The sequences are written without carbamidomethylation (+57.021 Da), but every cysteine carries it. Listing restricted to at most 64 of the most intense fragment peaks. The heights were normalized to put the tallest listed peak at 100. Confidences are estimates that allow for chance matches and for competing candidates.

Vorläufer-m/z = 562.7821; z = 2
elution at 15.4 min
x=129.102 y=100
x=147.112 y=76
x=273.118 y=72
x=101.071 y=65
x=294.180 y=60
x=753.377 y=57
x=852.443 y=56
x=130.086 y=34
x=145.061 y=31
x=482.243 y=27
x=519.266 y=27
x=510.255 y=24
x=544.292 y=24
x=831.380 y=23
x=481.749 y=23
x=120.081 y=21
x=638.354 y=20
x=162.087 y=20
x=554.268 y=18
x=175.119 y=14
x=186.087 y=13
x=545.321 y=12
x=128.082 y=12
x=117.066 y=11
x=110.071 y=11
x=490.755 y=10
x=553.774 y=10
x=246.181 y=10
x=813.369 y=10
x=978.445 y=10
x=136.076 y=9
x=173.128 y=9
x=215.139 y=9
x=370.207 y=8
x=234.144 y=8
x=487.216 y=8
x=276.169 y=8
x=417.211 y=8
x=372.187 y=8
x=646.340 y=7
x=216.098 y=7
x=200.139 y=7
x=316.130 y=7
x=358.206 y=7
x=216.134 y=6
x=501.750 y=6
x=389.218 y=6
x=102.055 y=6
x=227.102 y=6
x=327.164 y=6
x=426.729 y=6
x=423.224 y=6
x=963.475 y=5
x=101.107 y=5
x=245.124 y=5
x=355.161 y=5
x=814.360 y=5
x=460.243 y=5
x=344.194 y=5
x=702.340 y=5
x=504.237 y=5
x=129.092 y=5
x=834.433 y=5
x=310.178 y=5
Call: SGQVDKSEFK
Match confidence: 99%
PTMs: none
Molecular formula: C48H77N13O18
Precursor mass error: -1.2 ppm
Cleavages seen: 9 of 9
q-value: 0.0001
Source protein: EF-hand domain-containing protein (AXG93_2953s1030, A0A176WMY0)
Location: 304-313
Neutral mass: 1123.550 Da
Fragment assignments:
| m/z | ion |
|---|---|
| 147.11 | y1 |
| 294.18 | y2 |
| 423.22 | y3 |
| 510.26 | y4 |
| 638.35 | y5 |
| 753.38 | y6 |
| 852.44 | y7 |
| 426.73 | y7++ |
| 490.76 | y8++ |
| 519.27 | y9++ |
| 145.06 | b2 |
| 273.12 | b3 |
| 372.19 | b4 |
| 487.22 | b5 |
| 702.34 | b7 |
| 831.38 | b8 |
| 978.45 | b9 |
| 129.10 | y1-H2O |
| 130.09 | y1-NH3 |
| 276.17 | y2-H2O |
| 834.43 | y7-H2O |
| 963.48 | y8-NH3 |
| 481.75 | y8-H2O++ |
| 482.24 | y8-NH3++ |
| 355.16 | b4-NH3 |
| 813.37 | b8-H2O |
| 814.36 | b8-NH3 |
| 117.07 | a2 |
| 245.12 | a3 |
| 344.19 | a4 |
| 553.77 | precursor-H2O++ |
| 554.27 | precursor-NH3++ |
| 186.09 | GQ internal |
| 216.13 | KS internal |
| 101.07 | immonium Q |
| 101.11 | immonium K |
| 102.06 | immonium E |
| 120.08 | immonium F |

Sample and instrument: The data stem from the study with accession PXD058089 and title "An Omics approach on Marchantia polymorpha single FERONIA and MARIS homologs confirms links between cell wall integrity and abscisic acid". Species sampled: Marchantia polymorpha. Sample details: run type: fraction series; material: thallus with rhizoids; pooled conditions: Tak-1, Tak-2, Mpfer-1, Mpmri-1; extract: strong cation exchange fractionation; fraction: SCX fraction 7. Digestion of the proteins employed trypsin. Fragment spectra were generated by HCD and measured on Q Exactive Plus.